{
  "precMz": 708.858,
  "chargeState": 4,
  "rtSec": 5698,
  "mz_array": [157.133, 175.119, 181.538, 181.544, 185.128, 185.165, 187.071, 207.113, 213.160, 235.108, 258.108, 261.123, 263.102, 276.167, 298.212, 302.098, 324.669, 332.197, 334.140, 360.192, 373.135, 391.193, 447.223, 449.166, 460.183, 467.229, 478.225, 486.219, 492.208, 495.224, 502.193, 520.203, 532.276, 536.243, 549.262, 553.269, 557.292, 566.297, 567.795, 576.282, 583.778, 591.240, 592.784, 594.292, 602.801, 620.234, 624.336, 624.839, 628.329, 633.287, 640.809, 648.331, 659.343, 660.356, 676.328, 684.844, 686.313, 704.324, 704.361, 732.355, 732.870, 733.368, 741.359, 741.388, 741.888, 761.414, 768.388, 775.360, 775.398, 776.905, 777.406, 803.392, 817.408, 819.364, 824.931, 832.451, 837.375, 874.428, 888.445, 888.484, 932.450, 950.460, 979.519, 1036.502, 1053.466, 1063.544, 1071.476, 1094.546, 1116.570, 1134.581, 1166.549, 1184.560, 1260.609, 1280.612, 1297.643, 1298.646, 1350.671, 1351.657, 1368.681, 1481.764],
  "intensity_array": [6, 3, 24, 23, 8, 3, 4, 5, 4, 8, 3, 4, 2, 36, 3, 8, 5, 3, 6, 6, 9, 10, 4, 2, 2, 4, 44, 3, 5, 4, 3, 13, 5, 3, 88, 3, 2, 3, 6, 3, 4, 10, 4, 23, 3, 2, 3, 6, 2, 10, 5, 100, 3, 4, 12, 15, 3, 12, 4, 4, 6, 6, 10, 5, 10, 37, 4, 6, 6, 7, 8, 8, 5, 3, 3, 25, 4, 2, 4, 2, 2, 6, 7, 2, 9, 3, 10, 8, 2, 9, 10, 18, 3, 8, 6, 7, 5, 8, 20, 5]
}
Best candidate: FSPYVFN(+0.98)GGTILAIAGEDFAIVASDTR (confidence 90%)
Molecular formula: C130H194N30O41; Calculated monoisotopic mass: 2831.4018 Da; Share of listed intensity explained: 70%; Observed mass: 2831.403 Da
What each peak is: 175.119 [y1]; 276.167 [y2]; 391.193 [y3]; 478.225 [y4]; 549.262 [y5]; 648.331 [y6]; 324.669 [y6++]; 761.414 [y7]; 832.451 [y8]; 979.519 [y9]; 1094.546 [y10]; 1280.612 [y12]; 640.809 [y12++]; 1351.657 [y13]; 676.328 [y13++]; 732.870 [y14++]; 768.388 [y15++]; 824.931 [y16++]; 235.108 [b2]; 495.224 [b4]; 594.292 [b5]; 741.359 [b6]; 1071.476 [b10]; 1184.560 [b11]; 1297.643 [b12]; 1368.681 [b13]; 1481.764 [b14]; 576.282 [b5-H2O]; 1053.466 [b10-H2O]; 1166.549 [b11-H2O]; 1350.671 [b13-H2O]; 207.113 [a2]; 467.229 [a4]; 566.297 [a5]; 704.361 [parent-H2O++++]; 157.133 [LA-CO internal]; 185.128 [LA internal]; 185.165 [IV-CO internal]; 187.071 [GE internal]; 213.160 [IV internal]; 258.108 [AGE internal]; 261.123 [PY internal]; 263.102 [FN(+0.98) internal]; 298.212 [ILA internal]; 302.098 [GED internal]; 332.197 [FAI internal]; 334.140 [DFA internal]; 360.192 [PYV internal]; 373.135 [AGED internal]; 447.223 [SPYV internal]; 449.166 [GEDF internal]; 733.368 [y14++ 13C]; 1298.646 [b12 13C]

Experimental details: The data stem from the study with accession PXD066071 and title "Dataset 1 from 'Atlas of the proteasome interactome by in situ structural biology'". The sample was taken from Homo sapiens. Recorded for this sample: treatment: in situ SDA crosslinking with UV; fraction: SEC fraction 5. Protease used: trypsin. Acquisition instrument: Orbitrap Eclipse.